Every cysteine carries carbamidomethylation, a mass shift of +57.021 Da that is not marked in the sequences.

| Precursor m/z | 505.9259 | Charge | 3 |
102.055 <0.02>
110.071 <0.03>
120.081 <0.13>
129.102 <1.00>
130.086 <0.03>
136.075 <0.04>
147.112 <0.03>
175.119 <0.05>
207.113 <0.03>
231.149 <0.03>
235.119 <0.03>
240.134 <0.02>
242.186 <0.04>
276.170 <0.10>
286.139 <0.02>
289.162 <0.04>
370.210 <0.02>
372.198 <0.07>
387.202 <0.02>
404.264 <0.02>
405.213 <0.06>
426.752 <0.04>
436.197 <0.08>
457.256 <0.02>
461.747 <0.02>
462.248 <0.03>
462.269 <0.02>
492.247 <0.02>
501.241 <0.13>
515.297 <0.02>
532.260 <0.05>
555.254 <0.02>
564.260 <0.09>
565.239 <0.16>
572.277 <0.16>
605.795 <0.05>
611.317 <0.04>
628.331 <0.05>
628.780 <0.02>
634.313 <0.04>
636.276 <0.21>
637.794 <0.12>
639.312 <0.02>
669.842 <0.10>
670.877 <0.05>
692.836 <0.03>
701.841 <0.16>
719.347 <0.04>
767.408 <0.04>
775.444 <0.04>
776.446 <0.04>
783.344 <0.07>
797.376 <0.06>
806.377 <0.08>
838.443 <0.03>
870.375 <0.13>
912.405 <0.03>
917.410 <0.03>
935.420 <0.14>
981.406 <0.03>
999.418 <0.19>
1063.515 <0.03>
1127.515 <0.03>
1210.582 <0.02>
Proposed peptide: IKFKESFAEM(+15.99)NR
Estimated confidence: 99%
Lower-ranked matches: none
PTMs: oxidation on M10; Elemental formula: C67H106N18O20S; Calculated mass: 1514.7551 Da; Error: +0.5 ppm; Share of listed intensity explained: 56%; Bond coverage: 11 of 11; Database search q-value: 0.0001; Protein: Cytochrome c oxidase subunit 4 isoform 1, mitochondrial (COX4I1, P13073); Position in protein: 84-95; Neutral mass: 1514.756 Da; Residues the ladder does not order: none
Fragment matches: 102.055 is imm E; 120.081 is imm F; 175.119 is y1; 242.186 is b2; 289.162 is y2; 372.198 is y3-CH4SO; 387.202 is int FKE-H2O; 404.264 is int KFK; 405.213 is int FKE; 436.197 is y3; 492.247 is int FKES; 501.241 is y4-CH4SO; 532.260 is y9-CH4SO++; 555.254 is y9-H2O++; 564.260 is y9++; 565.239 is y4; 572.277 is y5-CH4SO; 605.795 is b10-NH3++; 636.276 is y5; 637.794 is y10++; 669.842 is y11-CH4SO++; 692.836 is y11-H2O++; 701.841 is y11++; 719.347 is y6-CH4SO; 783.344 is y6; 806.377 is y7-CH4SO; 870.375 is y7; 935.420 is y8-CH4SO; 981.406 is y8-H2O; 999.418 is y8; 1063.515 is y9-CH4SO; 1127.515 is y9; 1210.582 is b10-NH3

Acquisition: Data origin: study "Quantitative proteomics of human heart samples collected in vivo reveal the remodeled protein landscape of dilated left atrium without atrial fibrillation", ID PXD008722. Organism: Homo sapiens. Digestion enzyme: trypsin. The measurements used Q Exactive as the mass spectrometer and HCD for fragmentation.